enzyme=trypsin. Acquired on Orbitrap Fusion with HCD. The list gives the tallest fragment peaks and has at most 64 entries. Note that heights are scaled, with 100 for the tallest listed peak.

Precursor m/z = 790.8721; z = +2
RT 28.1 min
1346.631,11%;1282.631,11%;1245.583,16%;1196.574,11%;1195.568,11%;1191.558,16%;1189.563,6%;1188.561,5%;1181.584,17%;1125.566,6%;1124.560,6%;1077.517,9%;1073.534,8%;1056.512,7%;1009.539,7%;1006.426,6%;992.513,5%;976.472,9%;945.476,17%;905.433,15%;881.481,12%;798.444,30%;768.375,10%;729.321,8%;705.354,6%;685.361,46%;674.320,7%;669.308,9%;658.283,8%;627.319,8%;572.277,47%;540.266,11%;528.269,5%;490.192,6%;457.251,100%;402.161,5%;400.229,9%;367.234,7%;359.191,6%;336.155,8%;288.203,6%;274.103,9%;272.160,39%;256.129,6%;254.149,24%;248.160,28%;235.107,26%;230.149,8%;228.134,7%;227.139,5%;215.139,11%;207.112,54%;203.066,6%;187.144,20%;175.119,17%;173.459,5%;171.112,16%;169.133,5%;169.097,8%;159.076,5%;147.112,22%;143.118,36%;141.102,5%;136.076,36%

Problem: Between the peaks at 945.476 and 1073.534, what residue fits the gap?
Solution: That is a gap of 128.058, so it matches glutamine (Q) (residue mass 128.059).

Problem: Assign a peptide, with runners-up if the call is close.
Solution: AYTGDQM[+15.9949]ILDGPQR
Reliability: 99%

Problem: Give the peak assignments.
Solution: 175.12: y1, 400.23: y3, 457.25: y4, 572.28: y5, 685.36: y6, 798.44: y7, 945.48: y8, 1073.53: y9, 1188.56: y10, 1245.58: y11, 1346.63: y12, 235.11: b2, 336.16: b3, 881.48: y8-CH4SO, 1009.54: y9-CH4SO, 1056.51: y9-NH3, 528.27: y9-H2O++, 1124.56: y10-CH4SO, 1181.58: y11-CH4SO, 1282.63: y12-CH4SO, 490.19: b5-H2O, 207.11: a2, 159.08: int. TG, 274.10: int. TGD, 402.16: int. TGDQ, 136.08: Imm-Y, 1125.57: y10-CH4SO 13C, 1189.56: y10 13C